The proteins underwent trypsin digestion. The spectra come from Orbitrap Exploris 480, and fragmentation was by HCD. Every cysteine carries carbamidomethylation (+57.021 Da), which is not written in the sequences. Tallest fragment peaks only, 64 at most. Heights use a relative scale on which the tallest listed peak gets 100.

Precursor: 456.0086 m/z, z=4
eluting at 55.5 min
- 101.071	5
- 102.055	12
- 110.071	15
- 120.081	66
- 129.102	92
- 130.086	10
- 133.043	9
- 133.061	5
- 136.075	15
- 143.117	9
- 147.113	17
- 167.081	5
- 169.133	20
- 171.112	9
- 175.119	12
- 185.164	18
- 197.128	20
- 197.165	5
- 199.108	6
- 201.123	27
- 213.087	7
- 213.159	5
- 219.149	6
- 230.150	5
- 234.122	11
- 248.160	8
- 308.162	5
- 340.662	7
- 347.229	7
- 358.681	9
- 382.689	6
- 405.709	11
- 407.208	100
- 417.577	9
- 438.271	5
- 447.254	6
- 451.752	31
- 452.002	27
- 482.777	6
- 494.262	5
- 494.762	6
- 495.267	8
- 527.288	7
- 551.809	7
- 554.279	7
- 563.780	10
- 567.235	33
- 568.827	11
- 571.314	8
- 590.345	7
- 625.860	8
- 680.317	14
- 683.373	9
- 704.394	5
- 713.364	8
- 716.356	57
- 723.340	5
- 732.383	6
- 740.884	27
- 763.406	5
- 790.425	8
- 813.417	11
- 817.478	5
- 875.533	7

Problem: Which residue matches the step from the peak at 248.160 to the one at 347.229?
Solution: They sit 99.069 apart, and that matches valine (V) (residue mass 99.068).

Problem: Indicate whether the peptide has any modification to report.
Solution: No, there is none to report.

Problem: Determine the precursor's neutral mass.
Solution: Multiplying (m/z − 1.00728) by 4 gives a neutral mass of 1820.005 Da.

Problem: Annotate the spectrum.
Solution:
  120.08 imm(F)
  129.10 y(1)-H2O
  130.09 y(1)-NH3
  147.11 y(1)
  230.15 y(2)-H2O
  248.16 y(2)
  347.23 y(3)
  417.58 y(11)+++
  438.27 b(4)-H2O
  451.75 prec-NH3++++
  452.00 prec-NH3++++ M+1
  482.78 y(8)++
  494.26 y(13)+++
  527.29 y(14)+++
  554.28 b(5)-NH3
  571.31 b(5)
  590.35 y(5)
  625.86 y(11)++
  683.37 y(12)++
  704.39 y(6)
  732.38 y(13)-NH3++
  740.88 y(13)++
  790.43 y(14)++
  817.48 y(7)

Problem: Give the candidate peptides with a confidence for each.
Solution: KLVDDASKFLNDKVTK
Confidence in the match: 99%

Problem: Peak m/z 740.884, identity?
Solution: m/z 740.884 corresponds to y(13)++, i.e. the last 13 residues (DDASKFLNDKVTK), charge 2+.

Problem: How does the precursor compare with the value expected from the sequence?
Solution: The m/z calculates to 456.0084, so the error is +0.5 ppm.

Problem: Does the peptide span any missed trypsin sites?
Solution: Yes: after K1, K8 and K13 (3 in all).